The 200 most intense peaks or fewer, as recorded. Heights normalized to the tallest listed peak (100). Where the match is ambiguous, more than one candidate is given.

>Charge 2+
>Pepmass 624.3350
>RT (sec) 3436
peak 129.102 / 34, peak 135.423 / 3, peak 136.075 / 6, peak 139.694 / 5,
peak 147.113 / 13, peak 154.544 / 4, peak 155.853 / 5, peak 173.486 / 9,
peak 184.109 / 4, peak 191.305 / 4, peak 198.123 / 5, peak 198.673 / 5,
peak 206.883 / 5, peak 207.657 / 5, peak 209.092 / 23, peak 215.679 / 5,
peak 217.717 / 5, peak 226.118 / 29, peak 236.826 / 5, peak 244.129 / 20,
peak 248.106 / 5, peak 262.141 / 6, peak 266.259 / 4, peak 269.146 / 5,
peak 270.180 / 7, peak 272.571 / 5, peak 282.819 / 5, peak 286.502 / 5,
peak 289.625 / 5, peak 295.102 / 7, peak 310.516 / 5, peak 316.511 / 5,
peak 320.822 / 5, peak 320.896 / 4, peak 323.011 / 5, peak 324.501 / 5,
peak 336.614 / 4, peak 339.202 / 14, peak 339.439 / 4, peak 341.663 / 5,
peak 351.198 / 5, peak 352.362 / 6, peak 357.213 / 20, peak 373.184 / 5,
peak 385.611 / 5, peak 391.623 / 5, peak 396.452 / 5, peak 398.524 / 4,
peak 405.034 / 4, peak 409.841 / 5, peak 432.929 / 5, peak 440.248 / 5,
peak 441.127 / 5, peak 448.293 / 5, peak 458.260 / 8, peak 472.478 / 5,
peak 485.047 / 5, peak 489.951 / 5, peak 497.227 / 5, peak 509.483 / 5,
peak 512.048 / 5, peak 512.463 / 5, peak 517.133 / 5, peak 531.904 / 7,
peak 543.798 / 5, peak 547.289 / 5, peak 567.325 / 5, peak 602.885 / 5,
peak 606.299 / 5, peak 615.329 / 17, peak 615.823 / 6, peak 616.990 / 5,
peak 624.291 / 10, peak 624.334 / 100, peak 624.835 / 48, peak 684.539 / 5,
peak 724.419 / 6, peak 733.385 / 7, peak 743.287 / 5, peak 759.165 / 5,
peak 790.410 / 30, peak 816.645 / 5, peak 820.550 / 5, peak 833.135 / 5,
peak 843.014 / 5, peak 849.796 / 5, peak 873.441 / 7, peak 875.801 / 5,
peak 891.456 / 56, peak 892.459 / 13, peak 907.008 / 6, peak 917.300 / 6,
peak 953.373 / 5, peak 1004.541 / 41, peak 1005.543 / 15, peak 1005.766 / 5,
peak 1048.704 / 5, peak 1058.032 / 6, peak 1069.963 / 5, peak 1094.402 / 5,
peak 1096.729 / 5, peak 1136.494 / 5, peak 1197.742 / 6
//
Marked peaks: 147.113 = y1, 733.385 = y6, 790.410 = y7, 891.456 = y8, 1004.541 = y9, 244.129 = b2, 357.213 = b3, 458.260 = b4, 129.102 = y1-H2O, 873.441 = y8-H2O, 226.118 = b2-H2O, 339.202 = b3-H2O, 440.248 = b4-H2O, 615.329 = parent-H2O 2+, 615.823 = parent-NH3 2+, 624.334 = parent 2+, 624.835 = parent 2+ isotope, 892.459 = y8 isotope, 1005.543 = y9 isotope
Assignment: DKLTGETWAVK
Confidence: secure
Molecular formula: C56H90N14O18
Calculated mass: 1246.6558 Da
Bond coverage: 5 of 10
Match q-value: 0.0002
Protein match: Sulfur stress regulator (Sac3, Q9ZSM9)
Measured neutral mass: 1246.655 Da
Order taken from the database: D1-K2, E6-V10

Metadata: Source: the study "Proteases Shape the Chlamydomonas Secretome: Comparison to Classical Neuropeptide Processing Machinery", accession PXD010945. Organism(s): Chlamydomonas reinhardtii. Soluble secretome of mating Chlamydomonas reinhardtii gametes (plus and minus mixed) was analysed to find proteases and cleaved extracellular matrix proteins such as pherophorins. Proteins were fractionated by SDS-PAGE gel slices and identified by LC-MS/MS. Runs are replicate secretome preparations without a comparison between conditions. The sample: material: soluble secretome of mating gametes; extract: SDS-PAGE gel slice, tryptic digest. Digestion of the proteins employed trypsin. MS/MS acquired on Orbitrap Fusion.